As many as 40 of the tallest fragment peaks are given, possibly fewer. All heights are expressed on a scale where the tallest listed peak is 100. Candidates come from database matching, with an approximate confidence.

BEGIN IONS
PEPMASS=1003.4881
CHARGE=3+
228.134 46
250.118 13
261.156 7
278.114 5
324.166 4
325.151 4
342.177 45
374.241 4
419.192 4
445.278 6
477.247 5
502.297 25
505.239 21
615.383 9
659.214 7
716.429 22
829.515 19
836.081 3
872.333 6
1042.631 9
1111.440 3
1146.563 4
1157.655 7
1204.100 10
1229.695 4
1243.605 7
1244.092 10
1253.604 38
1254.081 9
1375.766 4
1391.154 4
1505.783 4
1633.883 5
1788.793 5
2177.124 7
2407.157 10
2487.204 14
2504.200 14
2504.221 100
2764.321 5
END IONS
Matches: {"NINYPN(deam)DSEDNVKEFADNVITIGAINK": "low", "NINYPNDSEDN(deam)VKEFADNVITIGAINK": "very low"}
The fragments leave the site open.
Peak assignments under the best match: y23 at 2504.22 | b2 at 228.13 | b3 at 342.18 | y5 at 502.30 | y7 at 716.43 | b4 at 505.24 | y8 at 829.52 | y23-NH3 at 2487.20 | int. NY-CO at 250.12 | y23-NH3++ at 1244.09 | y22 at 2407.16 | y22++ at 1204.10 | b22++ at 1254.08 | y6 at 615.38 | y10 at 1042.63 | y2 at 261.16 | y20 at 2177.12 | y23-H2O++ at 1243.61 | y11 at 1157.66 | int. PN(deam)DSED at 659.21 | y4 at 445.28 | int. NY at 278.11 | y25-NH3 at 2764.32 | a4 at 477.25 | y21++ at 1146.56 | y3 at 374.24 | b3-NH3 at 325.15 | b3-H2O at 324.17 | y13 at 1375.77 | y25++ at 1391.15

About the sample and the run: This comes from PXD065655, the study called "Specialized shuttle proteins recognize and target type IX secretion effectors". Origin (species): Flavobacterium johnsoniae. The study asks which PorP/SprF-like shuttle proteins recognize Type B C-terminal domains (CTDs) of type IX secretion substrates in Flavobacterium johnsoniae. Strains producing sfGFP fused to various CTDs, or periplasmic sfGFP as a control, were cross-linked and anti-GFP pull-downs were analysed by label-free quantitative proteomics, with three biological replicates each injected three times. The sample: strain: CJ1827 (streptomycin-resistant derivative of ATCC 17061); material: cell lysate; medium: Casitone Yeast Extract (CYE); extract: anti-GFP co-immunoprecipitation after DSSO cross-linking. Enzyme: trypsin. Run on Q Exactive Plus. Processing: isotope clusters collapsed and converted to charge 1; other peaks left as measured.